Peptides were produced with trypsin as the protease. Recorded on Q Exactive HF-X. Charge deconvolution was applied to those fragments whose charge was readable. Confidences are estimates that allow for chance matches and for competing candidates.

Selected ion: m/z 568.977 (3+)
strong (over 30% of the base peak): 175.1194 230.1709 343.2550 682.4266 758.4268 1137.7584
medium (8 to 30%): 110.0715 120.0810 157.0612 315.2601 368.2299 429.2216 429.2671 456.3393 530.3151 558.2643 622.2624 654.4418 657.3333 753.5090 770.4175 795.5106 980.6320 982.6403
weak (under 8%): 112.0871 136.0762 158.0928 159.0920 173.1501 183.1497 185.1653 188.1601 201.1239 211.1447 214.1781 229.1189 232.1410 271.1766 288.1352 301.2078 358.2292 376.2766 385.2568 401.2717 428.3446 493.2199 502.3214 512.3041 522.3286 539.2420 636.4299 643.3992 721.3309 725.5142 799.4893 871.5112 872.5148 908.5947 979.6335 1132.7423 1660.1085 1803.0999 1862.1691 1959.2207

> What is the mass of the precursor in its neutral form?
1703.909 Da, found by subtracting 1.00728 from the m/z and multiplying the difference by 3.

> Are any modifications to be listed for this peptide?
Yes. On the peptide: a TMT 6/10/11-plex tag on the N-terminus and oxidation on M12.

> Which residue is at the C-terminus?
That is arginine (R).

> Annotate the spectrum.
175.1194	y1 +R
232.1410	y2 +G
493.2199	y4 +NM(ox)
622.2624	y5 +E
721.3309	y6 +V
301.2078	b1 +(tmt)-A
358.2292	b2 +G
429.2671	b3 +A
530.3151	b4 +T
643.3992	b5 +L
758.4268	b6 +D
871.5112	b7 +L
158.0928	y1-NH3
429.2216	y4-CH4SO
558.2643	y5-CH4SO
657.3333	y6-CH4SO
770.4175	y7-CH4SO
512.3041	b4-H2O
401.2717	a3
502.3214	a4
112.0871	imm(R-NH3)
230.1709	cleaved tag

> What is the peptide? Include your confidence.
(tmt)-AGATLDLLVENM(ox)GR
P(correct): 0.99

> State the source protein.
Beta-galactosidase (GLB1, P16278), residues 469 to 482.

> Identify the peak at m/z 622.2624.
The annotation at m/z 622.2624 is y5, which stands for the last 5 residues (ENMGR), charge 1+.